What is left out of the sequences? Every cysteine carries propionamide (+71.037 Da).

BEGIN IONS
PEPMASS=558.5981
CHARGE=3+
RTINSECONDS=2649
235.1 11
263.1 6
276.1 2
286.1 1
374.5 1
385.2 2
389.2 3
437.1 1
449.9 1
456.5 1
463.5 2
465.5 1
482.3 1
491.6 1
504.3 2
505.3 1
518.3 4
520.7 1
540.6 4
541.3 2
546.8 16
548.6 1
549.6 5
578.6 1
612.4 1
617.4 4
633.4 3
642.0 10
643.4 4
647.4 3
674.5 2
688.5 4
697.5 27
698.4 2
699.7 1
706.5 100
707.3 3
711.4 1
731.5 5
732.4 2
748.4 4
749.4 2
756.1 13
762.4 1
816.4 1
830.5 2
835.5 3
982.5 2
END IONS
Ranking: {"YVEYHFSTEELTR": 0.99}
Modifications: none
Error: -0.5 ppm
Cleavages seen: 8 of 12
Stretches of unproven order: Y4-F6, L11-R13
Annotated peaks: 389.2: y3 +LTR, 518.3: y4 +E, 647.4: y5 +E, 748.4: y6 +T, 835.5: y7 +S, 642.0: y10 2+ +YHF, 706.5: y11 2+ +E, 756.1: y12 2+ +V, 263.1: b2 +YV, 643.4: b10 2+, 731.5: y6-NH3, 697.5: y11-H2O 2+, 235.1: a2, 732.4: y6-NH3 M+1, 749.4: y6 M+1

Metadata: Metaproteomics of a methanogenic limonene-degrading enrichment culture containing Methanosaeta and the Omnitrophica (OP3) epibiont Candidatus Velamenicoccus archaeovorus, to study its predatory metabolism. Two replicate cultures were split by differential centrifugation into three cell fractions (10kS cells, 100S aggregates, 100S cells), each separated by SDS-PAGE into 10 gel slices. Conditions of this sample: run type: fraction series; organism: Methanosaeta and Candidatus Velamenicoccus archaeovorus (enrichment culture); material: cells; medium: methanogenic medium with limonene as carbon source; extract: 10 000 S pellet (10kS cells); fraction: gel slice 02. Proteins were digested with trypsin. Mass spectrometer: LTQ Orbitrap Velos. Fragmentation method: CID. Fragment tolerance: 0.5 m/z.